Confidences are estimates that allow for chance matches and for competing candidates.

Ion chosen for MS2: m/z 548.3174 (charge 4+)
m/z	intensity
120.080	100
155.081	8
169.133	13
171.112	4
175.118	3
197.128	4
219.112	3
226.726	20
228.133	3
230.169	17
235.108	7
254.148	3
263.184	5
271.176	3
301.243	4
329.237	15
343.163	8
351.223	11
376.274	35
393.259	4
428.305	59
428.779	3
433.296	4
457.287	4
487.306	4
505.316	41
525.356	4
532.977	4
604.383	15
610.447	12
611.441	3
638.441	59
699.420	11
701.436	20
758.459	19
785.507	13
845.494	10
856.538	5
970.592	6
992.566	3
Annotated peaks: {"120.080": "immonium F", "155.081": "int. GP", "169.133": "int. VP-CO", "171.112": "int. GL", "197.128": "int. VP", "219.112": "int. FA", "228.133": "int. GGL", "230.169": "intact tag", "235.108": "int. FS", "254.148": "int. GPV", "301.243": "a1", "329.237": "b1", "343.163": "int. GGLD", "351.223": "y4^2", "376.274": "y1", "428.305": "b2", "487.306": "y2-H2O", "505.316": "y2", "525.356": "b3", "604.383": "y3", "610.447": "a4", "611.441": "a4 iso1", "638.441": "b4", "701.436": "y4", "758.459": "y5", "785.507": "b5", "845.494": "y6", "856.538": "b6", "970.592": "b8", "992.566": "y7"}
Top candidate: (+229.16)-VVPIFAGGLDFSGPVEK(+229.16) (99%)
Modifications: a TMT 6/10/11-plex tag on the N-terminus and a TMT 6/10/11-plex tag on K17 | Monoisotopic mass: 2189.2502 Da | Explained intensity: 89% | Bonds covered: 14 of 16 | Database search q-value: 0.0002 | Neutral mass: 2189.240 Da | Order not shown by the fragments: L9-D10

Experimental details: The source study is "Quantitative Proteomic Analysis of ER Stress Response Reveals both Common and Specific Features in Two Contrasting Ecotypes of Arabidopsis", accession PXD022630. organism=Arabidopsis thaliana. Conditions of this sample: material: whole seedlings. The peptides come from proteins digested with trypsin. Acquisition details: instrument Q Exactive, fragmentation HCD.